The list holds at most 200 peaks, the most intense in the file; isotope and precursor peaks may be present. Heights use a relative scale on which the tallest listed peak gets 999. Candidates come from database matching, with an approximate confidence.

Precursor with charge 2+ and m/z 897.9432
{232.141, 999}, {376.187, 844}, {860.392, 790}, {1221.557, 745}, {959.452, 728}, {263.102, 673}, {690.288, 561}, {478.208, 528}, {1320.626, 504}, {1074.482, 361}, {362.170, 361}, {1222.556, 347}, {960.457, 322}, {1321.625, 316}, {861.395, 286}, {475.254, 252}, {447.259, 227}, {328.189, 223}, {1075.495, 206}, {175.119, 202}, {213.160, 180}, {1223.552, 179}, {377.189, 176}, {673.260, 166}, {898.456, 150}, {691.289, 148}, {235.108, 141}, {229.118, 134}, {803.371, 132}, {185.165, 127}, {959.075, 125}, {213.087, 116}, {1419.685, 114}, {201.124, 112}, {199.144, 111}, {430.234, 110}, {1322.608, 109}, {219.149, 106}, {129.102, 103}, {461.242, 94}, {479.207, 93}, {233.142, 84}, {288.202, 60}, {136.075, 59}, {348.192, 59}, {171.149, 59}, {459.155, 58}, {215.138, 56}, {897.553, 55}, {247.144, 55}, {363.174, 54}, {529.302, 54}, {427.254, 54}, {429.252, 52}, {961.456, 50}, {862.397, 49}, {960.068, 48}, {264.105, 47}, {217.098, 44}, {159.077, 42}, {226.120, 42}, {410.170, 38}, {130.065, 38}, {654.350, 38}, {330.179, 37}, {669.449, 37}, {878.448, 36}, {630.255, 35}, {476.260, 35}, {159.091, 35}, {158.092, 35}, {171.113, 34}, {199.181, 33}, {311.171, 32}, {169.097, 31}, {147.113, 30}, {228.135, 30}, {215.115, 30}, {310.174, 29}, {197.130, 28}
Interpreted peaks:
175.119  y1+ +R
232.141  y2+ +G
478.208  y4+ +MD
690.288  y6+ +PD
803.371  y7+ +L
860.392  y8+ +G
1074.482  y10+ +DV
1221.557  y11+ +F
1320.626  y12+ +V
1419.685  y13+ +V
263.102  b2+ +FD
376.187  b3+ +L
475.254  b4+ +V
158.092  y1-NH3+
215.115  y2-NH3+
673.260  y6-NH3+
235.108  a2+
348.192  a3+
447.259  a4+
171.113  internal GL
171.149  internal VV-CO
185.165  internal LV-CO
199.144  internal VV
201.124  internal DL-CO
213.087  internal PD
213.160  internal LV
219.149  internal VF-CO
229.118  internal DL
247.144  internal VF
328.189  internal DLV
362.170  internal VFD
427.254  internal DLVV
459.155  internal PDMD
461.242  internal VVFD
233.142  y2+ iso1
264.105  b2+ iso1
363.174  internal VFD iso1
377.189  b3+ iso1
476.260  b4+ iso1
479.207  y4+ iso1
691.289  y6+ iso1
861.395  y8+ iso1
862.397  y8+ iso2
1075.495  y10+ iso1
1222.556  y11+ iso1
1223.552  y11+ iso2
1321.625  y12+ iso1
Putative peptide: FDLVVFDVGLPDMDGR
Estimated confidence: 0.99
Chemical formula: C81H123N19O25S
Calculated mass: 1793.8658 Da
Explained intensity: 80%
Backbone bonds with an ion: 11 of 15
Residues whose order the peaks leave open: F1-D2, D7-V8, P11-D12, M13-D14

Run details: This sample is of Hyphomicrobium sp. MC8b origin. Sample conditions: strain: MC8b; material: cells; medium: mineral minimal medium; time: exponential phase; genome: PRJEB40967. Peptides were generated by digestion with trypsin. The instrument in this experiment was Q Exactive HF.